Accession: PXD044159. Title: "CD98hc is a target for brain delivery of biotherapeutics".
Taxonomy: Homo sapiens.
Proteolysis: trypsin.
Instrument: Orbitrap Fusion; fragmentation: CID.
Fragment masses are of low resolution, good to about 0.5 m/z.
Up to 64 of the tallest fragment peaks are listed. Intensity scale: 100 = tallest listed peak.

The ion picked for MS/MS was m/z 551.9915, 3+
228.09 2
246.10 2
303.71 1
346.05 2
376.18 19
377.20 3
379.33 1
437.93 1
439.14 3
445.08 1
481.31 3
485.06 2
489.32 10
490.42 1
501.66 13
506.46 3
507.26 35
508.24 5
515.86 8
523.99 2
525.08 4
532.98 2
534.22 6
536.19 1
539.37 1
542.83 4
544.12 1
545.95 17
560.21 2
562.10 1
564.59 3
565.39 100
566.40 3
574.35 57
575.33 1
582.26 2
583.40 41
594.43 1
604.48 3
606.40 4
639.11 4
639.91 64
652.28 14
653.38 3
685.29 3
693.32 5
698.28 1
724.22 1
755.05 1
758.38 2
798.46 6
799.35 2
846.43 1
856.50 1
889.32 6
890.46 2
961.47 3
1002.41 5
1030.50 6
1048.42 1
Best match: (+229.16)-VLNELYSVMK(+229.16) - firm, 99%
Modifications: a TMT 6/10/11-plex tag on the N-terminus and a TMT 6/10/11-plex tag on K10
Formula: C70[13C]8H130N14[15N]2O20S
Monoisotopic mass: 1652.9577 Da
Precursor neutral mass: 1652.953 Da
Order not shown by the fragments: V1-E4
Assignments: 376.18 -> y1, 377.20 -> y1 13C, 481.31 -> b6++, 489.32 -> y2-H2O, 490.42 -> y2-H2O 13C, 507.26 -> y2, 508.24 -> y2 13C, 515.86 -> b7-H2O++, 545.95 -> precursor-H2O+++, 565.39 -> b8-H2O++, 574.35 -> b8++, 606.40 -> y3, 639.91 -> b9++, 685.29 -> b4, 693.32 -> y4, 798.46 -> b5, 799.35 -> b5 13C, 961.47 -> b6, 1030.50 -> b7-H2O